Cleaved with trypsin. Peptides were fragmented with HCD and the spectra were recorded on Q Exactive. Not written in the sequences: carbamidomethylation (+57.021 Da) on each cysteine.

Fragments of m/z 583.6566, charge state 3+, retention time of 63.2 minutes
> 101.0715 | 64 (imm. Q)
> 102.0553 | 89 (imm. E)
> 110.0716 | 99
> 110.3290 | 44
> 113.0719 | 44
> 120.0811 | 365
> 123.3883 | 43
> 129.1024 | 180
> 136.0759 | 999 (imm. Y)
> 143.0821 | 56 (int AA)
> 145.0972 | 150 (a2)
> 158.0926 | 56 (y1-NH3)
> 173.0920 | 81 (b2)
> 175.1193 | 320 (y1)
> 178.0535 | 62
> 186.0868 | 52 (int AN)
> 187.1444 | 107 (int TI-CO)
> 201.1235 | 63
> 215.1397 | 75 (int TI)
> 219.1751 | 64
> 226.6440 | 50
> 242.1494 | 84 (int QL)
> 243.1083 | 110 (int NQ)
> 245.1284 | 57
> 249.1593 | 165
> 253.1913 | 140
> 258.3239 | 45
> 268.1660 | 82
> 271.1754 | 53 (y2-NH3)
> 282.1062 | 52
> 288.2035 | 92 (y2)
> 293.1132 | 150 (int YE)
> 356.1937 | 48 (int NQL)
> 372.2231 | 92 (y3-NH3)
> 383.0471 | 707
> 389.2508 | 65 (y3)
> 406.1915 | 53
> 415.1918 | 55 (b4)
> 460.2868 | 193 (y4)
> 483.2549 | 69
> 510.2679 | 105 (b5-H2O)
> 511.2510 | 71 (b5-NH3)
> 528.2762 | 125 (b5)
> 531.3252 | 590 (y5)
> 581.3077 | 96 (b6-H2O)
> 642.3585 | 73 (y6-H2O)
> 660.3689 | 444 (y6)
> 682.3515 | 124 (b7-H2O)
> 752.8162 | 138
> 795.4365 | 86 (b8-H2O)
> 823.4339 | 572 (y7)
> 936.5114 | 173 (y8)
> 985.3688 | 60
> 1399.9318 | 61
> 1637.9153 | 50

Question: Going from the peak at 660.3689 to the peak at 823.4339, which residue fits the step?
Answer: The spacing of 163.0650 matches tyrosine (Y), whose residue mass is 163.0633.

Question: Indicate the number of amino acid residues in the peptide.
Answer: It contains 16 residues.

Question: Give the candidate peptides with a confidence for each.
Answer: TANQLATILYEAATLR
Assignment confidence: almost certain, 99%

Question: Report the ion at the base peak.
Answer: The identity of the m/z 136.0759 peak is imm. Y: the immonium ion of tyrosine.

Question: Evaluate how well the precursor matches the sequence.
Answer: Calc. m/z 583.6562, error +0.6 ppm.